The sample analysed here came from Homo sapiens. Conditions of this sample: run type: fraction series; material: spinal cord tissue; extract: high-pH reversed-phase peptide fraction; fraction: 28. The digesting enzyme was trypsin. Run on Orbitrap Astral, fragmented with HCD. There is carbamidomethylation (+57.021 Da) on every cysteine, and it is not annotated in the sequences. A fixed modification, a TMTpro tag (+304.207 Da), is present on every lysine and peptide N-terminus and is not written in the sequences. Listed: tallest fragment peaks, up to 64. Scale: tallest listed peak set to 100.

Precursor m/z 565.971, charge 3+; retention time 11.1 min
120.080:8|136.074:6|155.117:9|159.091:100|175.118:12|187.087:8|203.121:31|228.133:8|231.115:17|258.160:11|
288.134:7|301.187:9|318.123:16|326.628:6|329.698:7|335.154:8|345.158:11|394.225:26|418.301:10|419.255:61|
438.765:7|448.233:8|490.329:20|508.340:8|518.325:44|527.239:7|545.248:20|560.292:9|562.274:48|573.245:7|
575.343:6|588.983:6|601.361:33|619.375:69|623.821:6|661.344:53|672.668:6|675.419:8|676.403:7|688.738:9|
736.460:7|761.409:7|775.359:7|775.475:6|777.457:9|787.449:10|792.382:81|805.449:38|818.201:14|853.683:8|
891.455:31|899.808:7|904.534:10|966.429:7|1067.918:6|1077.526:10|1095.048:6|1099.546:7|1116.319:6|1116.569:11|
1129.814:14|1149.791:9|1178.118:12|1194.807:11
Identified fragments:
175.118,y(1)
335.154,y(2)
448.233,y(3)
562.274,y(4)
661.344,y(5)
792.382,y(6)
891.455,y(7)
1077.526,y(8)
419.255,b(1)
518.325,b(2)
619.375,b(3)
805.449,b(4)
904.534,b(5)
318.123,y(2)-17
545.248,y(4)-17
775.359,y(6)-17
601.361,b(3)-18
787.449,b(4)-18
490.329,a(2)
777.457,a(4)
560.292,prec-17^3
203.121,int VM-28
228.133,int NL
231.115,int VM
288.134,int TW
345.158,int MVN
159.091,imm(W)
Putative peptide: NVTWVMVNLCR
P(correct): 0.99
Other possibilities: n/a
Modifications: only the fixed ones | Bonds covered: 10 of 10 | From protein: Importin subunit alpha-3 (KPNA4, O00629) | Stretches of unproven order: none